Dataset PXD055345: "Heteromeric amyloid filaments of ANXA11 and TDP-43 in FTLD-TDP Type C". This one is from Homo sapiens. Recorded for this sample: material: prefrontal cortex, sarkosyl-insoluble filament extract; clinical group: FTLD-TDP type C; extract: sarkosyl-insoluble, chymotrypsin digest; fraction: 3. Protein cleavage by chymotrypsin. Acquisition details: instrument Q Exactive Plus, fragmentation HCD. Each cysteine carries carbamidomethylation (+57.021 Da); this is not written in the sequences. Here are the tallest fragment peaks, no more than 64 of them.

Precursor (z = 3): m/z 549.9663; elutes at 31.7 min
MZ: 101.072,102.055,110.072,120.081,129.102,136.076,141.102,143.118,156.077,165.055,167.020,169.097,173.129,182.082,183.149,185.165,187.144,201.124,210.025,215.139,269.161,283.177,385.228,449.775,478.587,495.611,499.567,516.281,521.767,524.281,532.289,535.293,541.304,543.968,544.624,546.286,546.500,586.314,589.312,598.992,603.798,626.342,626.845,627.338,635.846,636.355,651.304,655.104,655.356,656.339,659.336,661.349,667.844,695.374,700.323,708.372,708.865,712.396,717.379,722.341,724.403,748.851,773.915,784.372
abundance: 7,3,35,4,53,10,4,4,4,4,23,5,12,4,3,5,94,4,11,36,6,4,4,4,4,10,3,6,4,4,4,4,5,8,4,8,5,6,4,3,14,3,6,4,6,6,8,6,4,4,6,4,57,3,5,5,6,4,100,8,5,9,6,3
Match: TLVKDRNVATPRDY, probability 0.99
Modifications: none
Formula: C71H118N22O23
Mass error: +1.9 ppm
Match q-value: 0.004
Measured neutral mass: 1646.877 Da
Residues the ladder does not order: R6-V8, T10-D13
Matched peaks:
y1: 182.082
y5: 651.304
y6: 722.341
y9^2+: 546.286
y10^2+: 603.798
y11^2+: 667.844
y12^2+: 717.379
y12^3+: 478.587
y13^2+: 773.915
y13^3+: 516.281
b2: 215.139
y11-17^2+: 659.336
y12-18^2+: 708.372
y12-17^2+: 708.865
b10-17^2+: 541.304
a2: 187.144
prec-18^3+: 543.968
immonium Y: 136.076